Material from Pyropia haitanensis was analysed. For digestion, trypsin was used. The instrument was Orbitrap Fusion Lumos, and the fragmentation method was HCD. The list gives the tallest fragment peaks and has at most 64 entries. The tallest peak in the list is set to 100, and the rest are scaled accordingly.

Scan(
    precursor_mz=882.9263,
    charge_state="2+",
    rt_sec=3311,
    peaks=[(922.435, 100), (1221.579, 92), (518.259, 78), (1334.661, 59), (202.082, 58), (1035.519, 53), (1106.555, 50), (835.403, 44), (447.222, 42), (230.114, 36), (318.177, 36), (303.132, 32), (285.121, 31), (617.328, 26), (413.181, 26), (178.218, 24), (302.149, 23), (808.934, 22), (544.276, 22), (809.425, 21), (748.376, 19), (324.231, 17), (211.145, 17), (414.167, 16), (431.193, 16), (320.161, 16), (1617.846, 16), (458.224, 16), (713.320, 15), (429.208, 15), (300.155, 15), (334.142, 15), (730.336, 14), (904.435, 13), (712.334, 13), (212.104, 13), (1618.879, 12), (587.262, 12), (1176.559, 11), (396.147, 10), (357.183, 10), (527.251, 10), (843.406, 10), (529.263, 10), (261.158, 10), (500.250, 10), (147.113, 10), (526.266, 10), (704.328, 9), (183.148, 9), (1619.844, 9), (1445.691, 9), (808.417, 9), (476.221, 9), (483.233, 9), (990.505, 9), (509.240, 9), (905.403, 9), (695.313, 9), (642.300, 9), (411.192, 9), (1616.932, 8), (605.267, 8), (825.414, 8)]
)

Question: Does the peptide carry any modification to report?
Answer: The answer is no.

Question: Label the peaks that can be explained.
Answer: y1 +K (147.11); y2 +N (261.16); y3 +G (318.18); y4 +E (447.22); y5 +A (518.26); y6 +V (617.33); y7 +M (748.38); y8 +S (835.40); y9 +S (922.44); y10 +L (1035.52); y11 +A (1106.56); y12 +D (1221.58); y13 +L (1334.66); b2 +SN (202.08); b3 +T (303.13); b4 +Q (431.19); b5 +L (544.28); b7 +DA (730.34); y4-H2O (429.21); y5-H2O (500.25); y9-H2O (904.44); y9-NH3 (905.40); y14-NH3 (1445.69); b3-H2O (285.12); b4-H2O (413.18); b4-NH3 (414.17); b5-H2O (526.27); b5-NH3 (527.25); b7-H2O (712.33); b7-NH3 (713.32); b8-H2O (825.41); int. TQ-H2O (212.10); int. TQ (230.11); int. LDA (300.16); int. TQLD (458.22)

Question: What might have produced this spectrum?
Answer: {"SNTQLDALSSMVAEGNK": "99%"}

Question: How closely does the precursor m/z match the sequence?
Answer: Calculated m/z 882.9253 implies an error of +1.2 ppm.